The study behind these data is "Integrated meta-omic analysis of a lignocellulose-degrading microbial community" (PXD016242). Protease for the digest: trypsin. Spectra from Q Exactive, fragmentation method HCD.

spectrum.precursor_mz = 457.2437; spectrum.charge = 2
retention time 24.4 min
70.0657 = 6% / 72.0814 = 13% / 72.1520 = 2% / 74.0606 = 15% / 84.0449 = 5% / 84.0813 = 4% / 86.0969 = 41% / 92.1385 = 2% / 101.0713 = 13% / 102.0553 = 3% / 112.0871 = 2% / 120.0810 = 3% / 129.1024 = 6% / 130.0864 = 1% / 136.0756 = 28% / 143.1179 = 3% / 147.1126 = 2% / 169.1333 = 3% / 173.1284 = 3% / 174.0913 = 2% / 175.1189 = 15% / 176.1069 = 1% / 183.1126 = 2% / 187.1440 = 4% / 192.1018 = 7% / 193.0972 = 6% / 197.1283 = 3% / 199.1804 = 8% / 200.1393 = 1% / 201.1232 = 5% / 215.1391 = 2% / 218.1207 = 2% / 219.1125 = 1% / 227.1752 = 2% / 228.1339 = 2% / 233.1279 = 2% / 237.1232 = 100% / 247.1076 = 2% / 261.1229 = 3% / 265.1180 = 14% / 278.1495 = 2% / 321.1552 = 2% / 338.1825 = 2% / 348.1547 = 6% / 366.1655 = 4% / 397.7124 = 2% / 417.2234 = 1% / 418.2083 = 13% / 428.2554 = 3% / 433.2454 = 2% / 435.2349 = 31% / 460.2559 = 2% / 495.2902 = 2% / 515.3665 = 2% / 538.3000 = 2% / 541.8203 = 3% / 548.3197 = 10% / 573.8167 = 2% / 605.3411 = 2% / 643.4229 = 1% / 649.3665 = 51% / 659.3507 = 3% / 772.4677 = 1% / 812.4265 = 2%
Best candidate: TYTLPYR (confidence 99%)
PTMs: none
Calculated monoisotopic mass: 912.4705 Da
Error: +2.5 ppm
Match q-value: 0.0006
Protein's organism: Coprothermobacter proteolyticus
Fragment annotation:
  70.0657 Imm-P
  74.0606 a(1)
  86.0969 Imm-L/I
  112.0871 Imm-R-NH3
  136.0756 Imm-Y
  175.1189 y(1)
  187.1440 TL-CO internal
  197.1283 TL-H2O internal
  215.1391 TL internal
  233.1279 PY-CO internal
  237.1232 a(2)
  247.1076 b(2)-H2O
  261.1229 PY internal
  265.1180 b(2)
  321.1552 y(2)-NH3
  338.1825 y(2)
  348.1547 b(3)-H2O
  366.1655 b(3)
  397.7124 y(6)-H2O++
  417.2234 y(3)-H2O
  418.2083 y(3)-NH3
  435.2349 y(3)
  548.3197 y(4)
  649.3665 y(5)
  812.4265 y(6)